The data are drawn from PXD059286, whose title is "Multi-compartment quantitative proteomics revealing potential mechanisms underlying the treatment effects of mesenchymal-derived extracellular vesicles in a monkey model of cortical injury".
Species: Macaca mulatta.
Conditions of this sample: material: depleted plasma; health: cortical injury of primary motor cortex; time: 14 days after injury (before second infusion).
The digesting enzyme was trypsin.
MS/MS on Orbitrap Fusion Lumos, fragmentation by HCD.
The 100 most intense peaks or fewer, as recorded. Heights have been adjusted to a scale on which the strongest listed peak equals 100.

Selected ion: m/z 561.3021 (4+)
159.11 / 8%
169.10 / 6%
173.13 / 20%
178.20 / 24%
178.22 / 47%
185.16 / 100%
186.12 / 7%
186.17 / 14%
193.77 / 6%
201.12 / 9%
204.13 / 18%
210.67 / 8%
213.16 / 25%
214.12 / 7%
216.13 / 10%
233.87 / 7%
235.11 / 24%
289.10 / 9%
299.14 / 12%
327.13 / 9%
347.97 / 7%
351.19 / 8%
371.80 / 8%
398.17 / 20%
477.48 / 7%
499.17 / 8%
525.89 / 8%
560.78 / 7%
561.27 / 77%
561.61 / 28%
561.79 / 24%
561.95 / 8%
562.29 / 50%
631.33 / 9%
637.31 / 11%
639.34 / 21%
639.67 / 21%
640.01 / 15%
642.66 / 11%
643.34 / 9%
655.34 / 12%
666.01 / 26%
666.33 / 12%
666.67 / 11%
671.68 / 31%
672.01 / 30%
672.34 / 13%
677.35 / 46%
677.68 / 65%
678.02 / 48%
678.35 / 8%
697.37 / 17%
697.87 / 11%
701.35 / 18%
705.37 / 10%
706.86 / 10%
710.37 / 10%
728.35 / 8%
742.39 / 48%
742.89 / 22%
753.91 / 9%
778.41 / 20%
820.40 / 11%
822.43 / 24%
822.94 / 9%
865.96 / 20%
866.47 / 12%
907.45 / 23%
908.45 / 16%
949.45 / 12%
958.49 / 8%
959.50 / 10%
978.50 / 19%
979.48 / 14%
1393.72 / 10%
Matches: {"LVNGQSHISLSKAEFQDALGK": "very strong, 99%"}
Modified residues: none; Elemental formula: C98H160N28O32; Intensity explained: 47%; Bond coverage: 13 of 20; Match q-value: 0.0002; Residues whose order the peaks leave open: G4-Q5, S9-K12, Q16-A18, G20-K21
Fragment annotation:
- y2 +GK, 204.13
- y3^2+ +L, 159.11
- y6 +QDA, 631.33
- y7 +F, 778.41
- y8 +E, 907.45
- y9 +A, 978.50
- y13, 1393.72
- y13^2+, 697.37
- y14^2+ +I, 753.91
- y15^2+ +H, 822.43
- y16^2+ +S, 865.96
- y18^2+ +GQ, 958.49
- y18^3+, 639.34
- y19^3+ +N, 677.35
- y20^3+ +V, 710.37
- b2 +LV, 213.16
- b18^3+, 642.66
- y2-H2O, 186.12
- a2, 185.16
- internal IS-CO, 173.13
- internal IS, 201.12
- internal VN, 214.12
- internal SK, 216.13
- a2 isotope, 186.17
- y18^3+ isotope, 639.67
- y18^3+ 2nd isotope, 640.01
- y19^3+ isotope, 677.68
- y19^3+ 2nd isotope, 678.02
- y19^3+ 3rd isotope, 678.35
- y15^2+ isotope, 822.94
- y16^2+ isotope, 866.47
- y8 isotope, 908.45